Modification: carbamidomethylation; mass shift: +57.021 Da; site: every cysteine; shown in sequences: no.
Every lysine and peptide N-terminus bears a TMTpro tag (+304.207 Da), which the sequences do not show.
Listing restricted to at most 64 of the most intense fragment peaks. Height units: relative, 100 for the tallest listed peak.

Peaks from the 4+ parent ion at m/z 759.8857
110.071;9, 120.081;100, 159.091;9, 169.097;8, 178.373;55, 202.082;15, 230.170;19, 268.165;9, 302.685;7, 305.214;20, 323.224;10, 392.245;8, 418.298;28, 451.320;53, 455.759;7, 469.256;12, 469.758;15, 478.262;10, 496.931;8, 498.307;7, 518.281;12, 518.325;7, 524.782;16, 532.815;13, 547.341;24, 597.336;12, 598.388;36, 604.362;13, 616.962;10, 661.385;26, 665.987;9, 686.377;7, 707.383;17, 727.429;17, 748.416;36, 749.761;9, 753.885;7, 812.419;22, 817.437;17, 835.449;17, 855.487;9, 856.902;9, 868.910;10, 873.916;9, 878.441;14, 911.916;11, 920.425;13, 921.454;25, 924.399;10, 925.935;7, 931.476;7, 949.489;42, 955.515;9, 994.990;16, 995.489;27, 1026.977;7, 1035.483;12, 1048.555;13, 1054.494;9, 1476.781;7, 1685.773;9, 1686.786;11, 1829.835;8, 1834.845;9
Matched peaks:
y1	451.320
y2	598.388
y3	727.429
y4	855.487
y10^2	812.419
y12^2	921.454
y13^2	994.990
b1	418.298
b2	547.341
b3	604.362
b4	661.385
b5	748.416
b6	835.449
b7	949.489
b8	1048.555
b6-H2O	817.437
b7-H2O	931.476
internal-SN	202.082
imm F	120.081
cleaved tag	305.214
y13^2+i	995.489
Peptide: IEGGSSNVFSMFEQTQIQEFK plus a sodium ion in place of a proton (+21.982 Da), site not determined (90%)

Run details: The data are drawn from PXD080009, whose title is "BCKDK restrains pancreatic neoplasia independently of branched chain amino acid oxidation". The sample comes from Mus musculus. Digestion protease: trypsin. Tandem mass spectra were obtained on Orbitrap Fusion Lumos by means of HCD fragmentation.